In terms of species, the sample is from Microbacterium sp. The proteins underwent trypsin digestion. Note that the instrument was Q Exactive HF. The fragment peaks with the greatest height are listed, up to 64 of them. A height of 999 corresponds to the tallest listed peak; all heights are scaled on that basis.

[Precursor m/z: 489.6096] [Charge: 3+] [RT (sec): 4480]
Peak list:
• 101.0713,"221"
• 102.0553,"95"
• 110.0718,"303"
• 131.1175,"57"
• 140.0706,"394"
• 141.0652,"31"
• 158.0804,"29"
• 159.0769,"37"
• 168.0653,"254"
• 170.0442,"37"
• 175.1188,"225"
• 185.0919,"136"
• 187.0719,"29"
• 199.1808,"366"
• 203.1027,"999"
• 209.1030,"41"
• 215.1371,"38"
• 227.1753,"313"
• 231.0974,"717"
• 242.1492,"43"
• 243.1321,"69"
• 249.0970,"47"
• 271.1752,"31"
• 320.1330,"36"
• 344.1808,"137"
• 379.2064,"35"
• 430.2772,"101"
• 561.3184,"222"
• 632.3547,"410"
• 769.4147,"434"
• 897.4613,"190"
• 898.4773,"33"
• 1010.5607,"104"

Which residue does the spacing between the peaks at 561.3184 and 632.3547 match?
The spacing comes out at 71.0363. That corresponds to alanine (A), residue mass 71.0371.

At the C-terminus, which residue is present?
R = arginine.

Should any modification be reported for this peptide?
Nope.

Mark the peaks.
- y1, 175.1188
- y4, 430.2772
- y5, 561.3184
- y6, 632.3547
- y7, 769.4147
- y9, 1010.5607
- b2, 231.0974
- b3, 344.1808
- y2-17, 271.1752
- a2, 203.1027
- int(LL-28), 199.1808
- int(HA), 209.1030
- int(EL-28), 215.1371
- int(LL), 227.1753
- int(LQ), 242.1492
- int(EL), 243.1321
- int(LQH), 379.2064
- imm Q, 101.0713
- imm E, 102.0553
- imm H, 110.0718

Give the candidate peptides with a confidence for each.
TELLLQHAMAALR (very high)